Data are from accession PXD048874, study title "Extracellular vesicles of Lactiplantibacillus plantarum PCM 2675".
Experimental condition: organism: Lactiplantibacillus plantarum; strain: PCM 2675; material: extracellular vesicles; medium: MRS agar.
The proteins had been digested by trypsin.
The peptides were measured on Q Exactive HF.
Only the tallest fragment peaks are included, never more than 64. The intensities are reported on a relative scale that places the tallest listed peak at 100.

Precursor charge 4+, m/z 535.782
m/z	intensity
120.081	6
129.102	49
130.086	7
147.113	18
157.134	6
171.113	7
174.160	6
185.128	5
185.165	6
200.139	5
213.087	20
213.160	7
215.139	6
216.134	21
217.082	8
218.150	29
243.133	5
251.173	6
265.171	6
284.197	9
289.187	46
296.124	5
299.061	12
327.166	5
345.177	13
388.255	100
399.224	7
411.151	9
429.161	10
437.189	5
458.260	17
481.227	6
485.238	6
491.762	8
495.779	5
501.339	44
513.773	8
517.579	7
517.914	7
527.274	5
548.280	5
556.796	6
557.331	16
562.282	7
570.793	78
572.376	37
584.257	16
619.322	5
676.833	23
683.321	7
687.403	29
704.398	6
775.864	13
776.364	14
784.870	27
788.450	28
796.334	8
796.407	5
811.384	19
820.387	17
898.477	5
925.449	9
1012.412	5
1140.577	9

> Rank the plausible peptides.
SKELVFGHQNPDTDAIVAAK (prob. 99%)

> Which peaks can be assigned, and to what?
{"F immonium": 120.081, "y1-H2O": 129.102, "y1-NH3": 130.086, "y1": 147.113, "int AI-CO": 157.134, "int VA": 171.113, "int AI": 185.128, "int LV-CO": 185.165, "y2-H2O": 200.139, "int PD": 213.087, "int LV": 213.160, "int EL-CO": 215.139, "b2": 216.134, "int DT": 217.082, "y2": 218.150, "int EL": 243.133, "y5++": 251.173, "int AIV": 284.197, "y3": 289.187, "b3-H2O": 327.166, "b3": 345.177, "y4": 388.255, "int DAIV": 399.224, "int PDTD": 429.161, "int GHQN": 437.189, "b4": 458.260, "b13+++": 485.238, "y10-H2O++": 491.762, "y5": 501.339, "b9++": 513.773, "b5": 557.331, "b10-NH3++": 562.282, "b10++": 570.793, "y6": 572.376, "b11++": 619.322, "b12++": 676.833, "y7": 687.403, "b6": 704.398, "b14-H2O++": 775.864, "b14-NH3++": 776.364, "b14++": 784.870, "y8": 788.450, "b15-H2O++": 811.384, "b15++": 820.387, "b8": 898.477, "b10": 1140.577}

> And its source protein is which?
Probable manganese-dependent inorganic pyrophosphatase (ppaC, Q88W32, Lactiplantibacillus plantarum), residues 2 to 21.

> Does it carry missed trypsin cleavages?
Yes, 1; the enzyme did not cut after K2.

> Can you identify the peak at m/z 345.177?
m/z 345.177, ion b3, the first 3 residues (SKE), charge 1+.

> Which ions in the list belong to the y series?
y1, y2, y3, y4, y5, y6, y7 and y8.